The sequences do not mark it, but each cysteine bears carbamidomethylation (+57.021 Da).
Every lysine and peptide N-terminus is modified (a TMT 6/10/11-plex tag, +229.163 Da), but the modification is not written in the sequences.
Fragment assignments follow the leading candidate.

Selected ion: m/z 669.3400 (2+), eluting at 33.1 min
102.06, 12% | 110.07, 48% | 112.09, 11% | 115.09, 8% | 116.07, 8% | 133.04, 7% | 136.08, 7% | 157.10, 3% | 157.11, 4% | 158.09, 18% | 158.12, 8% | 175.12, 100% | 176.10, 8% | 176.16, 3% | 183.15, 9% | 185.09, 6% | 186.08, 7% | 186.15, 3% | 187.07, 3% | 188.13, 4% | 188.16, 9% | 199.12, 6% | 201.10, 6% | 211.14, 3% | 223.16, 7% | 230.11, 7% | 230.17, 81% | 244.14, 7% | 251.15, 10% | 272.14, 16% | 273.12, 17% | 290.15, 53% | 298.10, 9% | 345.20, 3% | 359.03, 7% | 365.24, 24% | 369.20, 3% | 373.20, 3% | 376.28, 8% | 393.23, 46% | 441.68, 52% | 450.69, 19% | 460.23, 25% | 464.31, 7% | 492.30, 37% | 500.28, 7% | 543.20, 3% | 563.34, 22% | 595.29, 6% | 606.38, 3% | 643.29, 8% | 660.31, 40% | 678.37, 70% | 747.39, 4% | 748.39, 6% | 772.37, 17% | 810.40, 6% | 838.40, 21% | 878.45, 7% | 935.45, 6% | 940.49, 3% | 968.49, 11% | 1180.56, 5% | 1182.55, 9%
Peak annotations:
* 175.12 = y1
* 230.17 = tag ion
* 678.37 = b4
* 290.15 = y2
* 393.23 = b1
* 660.31 = y5
* 492.30 = b2
* 365.24 = a1
* 563.34 = b3
* 838.40 = b5
* 158.09 = y1-NH3
* 273.12 = y2-NH3
* 272.14 = y2-H2O
* 112.09 = imm R-NH3
* 183.15 = internal PI-CO
* 643.29 = y5-NH3
* 136.08 = imm Y
* 133.04 = imm C(cam)
* 464.31 = a2
* 500.28 = y4
* 810.40 = a5
* 935.45 = b6
* 157.11 = y1-H2O
* 211.14 = internal PI
* 187.07 = internal AD
Candidate peptides: {"YVADCPIN[Deamidated]R": 0.90}
Matched intensity: 62%
Cleavages seen: 8 of 8
Order taken from the database: none

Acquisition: The sample analysed here came from Mus musculus. Experimental condition: strain: C57BL/6 background; material: tibialis anterior muscle; health: mixed: healthy and Duchenne muscular dystrophy models; multiplexed genotypes: wild type, mdx, mdx52 (3 mice each); fraction: IEF fraction 14. Proteolytic enzyme: trypsin. Run on Q Exactive, fragmented with HCD.